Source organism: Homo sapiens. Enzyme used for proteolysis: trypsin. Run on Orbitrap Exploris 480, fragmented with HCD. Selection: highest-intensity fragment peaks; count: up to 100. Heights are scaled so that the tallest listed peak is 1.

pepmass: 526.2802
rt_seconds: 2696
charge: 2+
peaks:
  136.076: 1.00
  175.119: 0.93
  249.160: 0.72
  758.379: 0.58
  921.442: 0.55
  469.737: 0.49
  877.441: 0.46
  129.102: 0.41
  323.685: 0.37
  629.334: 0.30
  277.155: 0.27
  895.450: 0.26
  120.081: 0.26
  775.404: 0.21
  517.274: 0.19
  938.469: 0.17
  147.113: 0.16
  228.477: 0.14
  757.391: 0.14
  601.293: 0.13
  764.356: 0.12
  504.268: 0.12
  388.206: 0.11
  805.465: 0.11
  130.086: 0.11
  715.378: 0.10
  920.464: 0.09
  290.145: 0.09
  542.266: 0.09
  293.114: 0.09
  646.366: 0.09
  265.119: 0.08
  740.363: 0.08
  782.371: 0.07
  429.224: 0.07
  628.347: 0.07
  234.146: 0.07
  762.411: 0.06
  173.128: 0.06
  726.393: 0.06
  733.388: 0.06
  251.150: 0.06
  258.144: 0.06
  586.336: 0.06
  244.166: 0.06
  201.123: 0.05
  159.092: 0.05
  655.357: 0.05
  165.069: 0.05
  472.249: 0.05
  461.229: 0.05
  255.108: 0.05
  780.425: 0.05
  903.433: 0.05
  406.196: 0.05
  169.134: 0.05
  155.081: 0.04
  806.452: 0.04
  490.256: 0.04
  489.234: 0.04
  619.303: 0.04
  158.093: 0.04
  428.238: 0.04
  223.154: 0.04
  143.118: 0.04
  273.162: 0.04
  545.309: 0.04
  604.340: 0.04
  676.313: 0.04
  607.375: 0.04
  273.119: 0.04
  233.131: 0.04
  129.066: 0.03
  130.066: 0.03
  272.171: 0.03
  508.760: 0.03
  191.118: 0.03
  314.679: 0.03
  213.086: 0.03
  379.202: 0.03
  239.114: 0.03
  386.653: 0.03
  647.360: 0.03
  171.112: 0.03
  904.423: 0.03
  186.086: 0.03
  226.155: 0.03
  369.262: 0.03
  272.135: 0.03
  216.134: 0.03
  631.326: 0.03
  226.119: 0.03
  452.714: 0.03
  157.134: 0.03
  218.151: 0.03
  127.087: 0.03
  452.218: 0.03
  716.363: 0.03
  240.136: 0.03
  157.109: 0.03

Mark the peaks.
175.119 is y1 +R, 290.145 is y2 +D, 545.309 is y4 +VR, 273.162 is y4²⁺, 646.366 is y5 +T, 323.685 is y5²⁺, 775.404 is y6 +E, 388.206 is y6²⁺, 938.469 is y7 +Y, 469.737 is y7²⁺, 277.155 is b2 +IY, 406.196 is b3 +E, 762.411 is b6 +TVR, 877.441 is b7 +D, 157.109 is y1-H2O, 158.093 is y1-NH3, 272.135 is y2-H2O, 273.119 is y2-NH3, 428.238 is y3-H2O, 429.224 is y3-NH3, 628.347 is y5-H2O, 629.334 is y5-NH3, 314.679 is y5-H2O²⁺, 757.391 is y6-H2O, 758.379 is y6-NH3, 379.202 is y6-H2O²⁺, 920.464 is y7-H2O, 921.442 is y7-NH3, 461.229 is y7-NH3²⁺, 489.234 is b4-H2O, 249.160 is a2, 517.274 is precursor-H2O²⁺, 173.128 is TV-CO internal, 201.123 is TV internal, 265.119 is YE-CO internal, 293.114 is YE internal, 472.249 is TVRD internal, 136.076 is imm. Y

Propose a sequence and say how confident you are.
IYETVRDR - secure, 99%

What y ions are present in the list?
y1, y2, y4, y5, y6 and y7.

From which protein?
Mitochondrial dicarboxylate carrier (SLC25A10, Q9UBX3), residues 81 to 88.